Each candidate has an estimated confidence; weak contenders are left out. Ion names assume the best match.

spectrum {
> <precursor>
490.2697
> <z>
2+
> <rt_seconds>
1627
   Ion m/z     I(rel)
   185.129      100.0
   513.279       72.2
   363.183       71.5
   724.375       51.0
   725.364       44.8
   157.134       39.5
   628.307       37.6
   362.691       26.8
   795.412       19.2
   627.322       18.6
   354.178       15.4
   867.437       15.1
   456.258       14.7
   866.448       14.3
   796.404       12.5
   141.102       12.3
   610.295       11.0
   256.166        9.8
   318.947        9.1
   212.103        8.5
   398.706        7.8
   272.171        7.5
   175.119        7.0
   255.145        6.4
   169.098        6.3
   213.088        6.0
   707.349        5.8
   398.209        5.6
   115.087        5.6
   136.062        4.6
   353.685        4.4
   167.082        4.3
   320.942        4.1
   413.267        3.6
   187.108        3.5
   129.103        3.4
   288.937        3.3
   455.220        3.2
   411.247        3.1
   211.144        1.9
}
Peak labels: 175.119 is y1 +R | 272.171 is y2 +P | 456.258 is y4 +PS | 513.279 is y5 +G | 627.322 is y6 +N | 724.375 is y7 +P | 362.691 is y7++ | 795.412 is y8 +A | 398.209 is y8++ | 866.448 is y9 +A | 185.129 is b2 +IA | 256.166 is b3 +A | 255.145 is y2-NH3 | 610.295 is y6-NH3 | 707.349 is y7-NH3 | 353.685 is y7-H2O++ | 354.178 is y7-NH3++ | 157.134 is a2 | 141.102 is AP-CO internal | 169.098 is AP internal | 212.103 is PN internal
Candidates, best first:
1) IAAPNGPSPR - confident, 99%
PTMs: none; Chemical formula: C42H70N14O13; Calculated monoisotopic mass: 978.5247 Da; Share of listed intensity explained: 65%; Cleavages seen: 8 of 9; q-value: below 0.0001; Protein's organism: Drosophila melanogaster; Order not shown by the fragments: P7-S8

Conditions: Taxonomy: Drosophila melanogaster. Digest: trypsin. Instrument: Q Exactive; fragmentation: HCD.